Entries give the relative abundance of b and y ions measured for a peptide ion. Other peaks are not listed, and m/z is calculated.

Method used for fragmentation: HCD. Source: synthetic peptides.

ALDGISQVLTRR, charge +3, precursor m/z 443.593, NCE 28
175.119 2 y1
185.128 9 b2
300.155 1 b3
430.259 8 y7²⁺
486.801 2 y8²⁺
515.312 35 y9²⁺
572.825 100 y10²⁺
629.367 6 y11²⁺

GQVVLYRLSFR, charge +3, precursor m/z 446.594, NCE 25
175.119 1 y1
186.087 23 b2
285.156 4 b3
421.238 7 y6²⁺
477.780 21 y7²⁺
527.314 59 y8²⁺
576.848 100 y9²⁺

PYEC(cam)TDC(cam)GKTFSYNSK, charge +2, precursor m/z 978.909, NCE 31
147.113 19 y1
234.145 46 y2
261.123 100 b2
348.188 53 y3
390.166 83 b3
511.251 39 y4
550.197 31 b4
598.283 60 y5
745.352 39 y6
766.271 43 b6
784.329 47 y13²⁺
846.399 66 y7
848.851 53 y14²⁺
930.382 47 y15²⁺
974.494 14 y8
983.323 8 b8
1031.516 40 y9
1111.418 22 b9
1191.546 62 y10
1212.466 11 b10
1306.573 34 y11
1359.534 12 b11
1407.621 35 y12
1567.652 54 y13
1696.694 37 y14